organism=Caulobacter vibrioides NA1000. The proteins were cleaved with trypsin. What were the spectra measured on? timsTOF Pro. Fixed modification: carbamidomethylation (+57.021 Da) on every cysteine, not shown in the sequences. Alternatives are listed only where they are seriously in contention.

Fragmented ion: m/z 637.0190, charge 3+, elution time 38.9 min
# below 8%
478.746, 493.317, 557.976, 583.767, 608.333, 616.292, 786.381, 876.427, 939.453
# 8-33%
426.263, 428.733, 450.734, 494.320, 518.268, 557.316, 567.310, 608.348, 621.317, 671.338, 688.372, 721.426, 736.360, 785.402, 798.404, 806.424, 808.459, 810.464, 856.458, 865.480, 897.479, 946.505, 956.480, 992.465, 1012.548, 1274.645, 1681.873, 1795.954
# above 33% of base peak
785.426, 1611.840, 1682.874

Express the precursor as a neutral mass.
1908.035 Da, found by subtracting 1.00728 from the m/z and multiplying the difference by 3.

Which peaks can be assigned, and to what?
y4 493.317, y6 721.426, y7 808.459, y8 865.480, y9 1012.548, y14 1611.840, y14++ 806.424, y15 1682.874, y16 1795.954

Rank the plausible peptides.
LLAQIDKDFGSLDAFKK, 0.99